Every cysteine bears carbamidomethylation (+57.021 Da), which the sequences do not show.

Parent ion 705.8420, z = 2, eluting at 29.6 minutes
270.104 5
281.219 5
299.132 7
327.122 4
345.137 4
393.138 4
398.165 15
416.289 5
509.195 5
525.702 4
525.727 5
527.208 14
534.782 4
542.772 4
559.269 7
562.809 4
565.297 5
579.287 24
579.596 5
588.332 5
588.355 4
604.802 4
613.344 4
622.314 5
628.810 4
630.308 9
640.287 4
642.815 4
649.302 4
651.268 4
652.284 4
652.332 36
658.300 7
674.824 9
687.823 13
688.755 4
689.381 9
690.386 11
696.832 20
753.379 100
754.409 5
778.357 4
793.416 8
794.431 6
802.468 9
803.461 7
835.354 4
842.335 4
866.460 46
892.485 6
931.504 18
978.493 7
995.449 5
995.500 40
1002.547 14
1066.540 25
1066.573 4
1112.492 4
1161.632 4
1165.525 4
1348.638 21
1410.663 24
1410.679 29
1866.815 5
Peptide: GEGTAELTSGM[Oxidation]ITK
Estimated probability: 0.90
Formula: C57H99N15O24S | Calculated mass: 1409.6708 Da | Precursor mass error: -1.0 ppm | Neutral mass: 1409.669 Da
Peak labels: 345.137 b4, 398.165 b5-H2O, 527.208 b6-H2O, 565.297 y5, 588.332 y6-CH4SO, 630.308 a7, 640.287 b7-H2O, 652.332 y6, 658.300 b7, 689.381 y7-CH4SO, 696.832 parent-H2O++, 753.379 y7, 866.460 y8, 931.504 y9-CH4SO, 995.500 y9, 1066.540 y10, 1410.663 parent

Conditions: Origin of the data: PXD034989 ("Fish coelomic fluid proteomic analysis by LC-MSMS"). Protein digestion was performed with trypsin. Measured on timsTOF Pro.